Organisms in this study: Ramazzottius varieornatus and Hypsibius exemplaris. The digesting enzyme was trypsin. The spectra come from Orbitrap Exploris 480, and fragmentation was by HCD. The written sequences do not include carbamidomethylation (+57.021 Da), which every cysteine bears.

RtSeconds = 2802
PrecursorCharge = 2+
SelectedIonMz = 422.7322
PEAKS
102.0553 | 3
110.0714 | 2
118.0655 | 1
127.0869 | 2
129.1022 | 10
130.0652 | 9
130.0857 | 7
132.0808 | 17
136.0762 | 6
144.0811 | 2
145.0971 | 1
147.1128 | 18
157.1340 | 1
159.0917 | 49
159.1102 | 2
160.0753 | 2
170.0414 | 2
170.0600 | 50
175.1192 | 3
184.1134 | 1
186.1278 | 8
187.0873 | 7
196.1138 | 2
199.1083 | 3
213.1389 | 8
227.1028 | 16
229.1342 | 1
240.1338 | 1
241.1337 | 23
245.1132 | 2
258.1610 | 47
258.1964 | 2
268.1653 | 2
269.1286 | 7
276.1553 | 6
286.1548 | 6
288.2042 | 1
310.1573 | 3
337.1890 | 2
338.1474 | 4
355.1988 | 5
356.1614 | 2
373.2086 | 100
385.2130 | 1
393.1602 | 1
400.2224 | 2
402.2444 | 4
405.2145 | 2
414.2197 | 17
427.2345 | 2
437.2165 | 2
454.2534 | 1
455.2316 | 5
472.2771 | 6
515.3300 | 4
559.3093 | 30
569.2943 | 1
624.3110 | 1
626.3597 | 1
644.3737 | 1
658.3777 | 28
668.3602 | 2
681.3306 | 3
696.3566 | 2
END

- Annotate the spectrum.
  147.11 y1 | 276.16 y2 | 373.21 y3 | 472.28 y4 | 559.31 y5 | 658.38 y6 | 286.15 b2 | 129.10 y1-H2O | 130.09 y1-NH3 | 355.20 y3-H2O | 258.16 a2 | 414.22 parent-NH3++ | 199.11 internal PE-CO | 227.10 internal PE | 102.06 immonium E | 159.09 immonium W

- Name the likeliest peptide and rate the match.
  WVSVPEK
Match confidence: 99%
Could also be: none

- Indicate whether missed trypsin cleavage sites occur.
  There are none.